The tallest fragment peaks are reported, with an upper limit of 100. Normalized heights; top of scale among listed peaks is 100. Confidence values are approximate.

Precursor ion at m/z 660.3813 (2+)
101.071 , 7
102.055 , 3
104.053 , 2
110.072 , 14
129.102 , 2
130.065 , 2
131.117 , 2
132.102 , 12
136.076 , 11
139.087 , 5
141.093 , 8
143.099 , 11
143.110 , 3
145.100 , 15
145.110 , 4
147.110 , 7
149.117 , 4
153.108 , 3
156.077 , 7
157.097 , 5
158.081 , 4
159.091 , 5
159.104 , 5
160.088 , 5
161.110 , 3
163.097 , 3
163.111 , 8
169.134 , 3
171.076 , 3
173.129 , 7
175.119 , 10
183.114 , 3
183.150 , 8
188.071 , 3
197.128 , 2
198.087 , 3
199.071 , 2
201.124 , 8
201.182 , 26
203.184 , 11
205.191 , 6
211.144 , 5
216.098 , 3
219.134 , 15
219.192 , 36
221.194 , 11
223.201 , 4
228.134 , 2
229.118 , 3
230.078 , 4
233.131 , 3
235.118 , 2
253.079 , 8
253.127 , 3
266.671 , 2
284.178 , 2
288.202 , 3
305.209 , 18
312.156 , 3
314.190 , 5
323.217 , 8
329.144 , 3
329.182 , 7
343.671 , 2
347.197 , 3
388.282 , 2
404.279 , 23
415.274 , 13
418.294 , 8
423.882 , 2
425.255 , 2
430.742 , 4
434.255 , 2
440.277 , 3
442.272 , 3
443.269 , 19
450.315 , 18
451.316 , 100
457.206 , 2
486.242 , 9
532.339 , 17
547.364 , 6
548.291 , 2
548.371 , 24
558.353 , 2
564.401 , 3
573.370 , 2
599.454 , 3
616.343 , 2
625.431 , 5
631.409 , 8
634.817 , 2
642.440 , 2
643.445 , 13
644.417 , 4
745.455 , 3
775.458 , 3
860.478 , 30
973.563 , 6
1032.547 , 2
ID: [+304.2054]-VQVNDIQSL
Est. probability: 0.99
Mods: an iTRAQ 8-plex tag on the N-terminus | Monoisotopic mass: 1318.7399 Da | Error: +6.1 ppm | Cleavages seen: 8 of 8 | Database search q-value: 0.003 | Neutral mass: 1318.748 Da
Fragment annotation:
* 101.071 = imm(Q)
* 132.102 = y1
* 201.124 = y2-H2O
* 219.134 = y2
* 329.182 = y3-H2O
* 347.197 = y3
* 404.279 = b1
* 442.272 = y4-H2O
* 532.339 = b2
* 631.409 = b3
* 745.455 = b4
* 860.478 = b5
* 973.563 = b6

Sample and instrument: Species: Penaeus vannamei. Recorded for this sample: material: hepatopancreas; treatment: white spot syndrome virus infection; time: 12 h post infection. The proteins were cleaved with trypsin. Data acquired on Q Exactive HF.